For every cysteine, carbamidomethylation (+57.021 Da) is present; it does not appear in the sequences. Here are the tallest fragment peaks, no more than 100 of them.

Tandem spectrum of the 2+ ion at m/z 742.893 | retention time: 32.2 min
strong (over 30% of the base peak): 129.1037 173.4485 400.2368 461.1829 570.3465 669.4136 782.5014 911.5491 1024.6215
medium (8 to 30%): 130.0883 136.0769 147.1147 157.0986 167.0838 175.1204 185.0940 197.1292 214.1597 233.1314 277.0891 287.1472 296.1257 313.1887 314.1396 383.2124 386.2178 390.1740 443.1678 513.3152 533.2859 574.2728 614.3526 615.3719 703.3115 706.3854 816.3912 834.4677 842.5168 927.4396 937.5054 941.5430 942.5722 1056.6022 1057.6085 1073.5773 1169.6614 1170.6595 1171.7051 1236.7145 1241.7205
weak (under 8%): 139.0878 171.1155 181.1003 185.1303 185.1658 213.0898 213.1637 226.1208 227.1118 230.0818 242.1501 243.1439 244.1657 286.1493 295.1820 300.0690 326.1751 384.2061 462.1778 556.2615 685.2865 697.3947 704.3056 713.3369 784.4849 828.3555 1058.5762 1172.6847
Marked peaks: {"175.1204": "y1", "400.2368": "y4", "513.3152": "y5", "570.3465": "y6", "669.4136": "y7", "782.5014": "y8", "911.5491": "y9", "1024.6215": "y10", "185.0940": "b2", "314.1396": "b3", "461.1829": "b4", "574.2728": "b5", "703.3115": "b6", "816.3912": "b7", "286.1493": "y3-17", "383.2124": "y4-17", "1236.7145": "y12-64", "167.0838": "b2-18", "296.1257": "b3-18", "443.1678": "b4-18", "556.2615": "b5-18", "685.2865": "b6-18", "157.0986": "a2", "226.1208": "internal PGA", "390.1740": "internal EM[Oxidation]L"}
Ranked matches:
1. [Acetyl]-AAEM[Oxidation]LELVGIPGAR - leaning
Observed mass: 1483.771 Da

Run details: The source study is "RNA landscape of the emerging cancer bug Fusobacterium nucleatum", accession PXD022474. The biological material was derived from Fusobacterium nucleatum subsp. nucleatum ATCC 23726. Digest: trypsin. Spectra were recorded on Orbitrap Fusion using HCD fragmentation.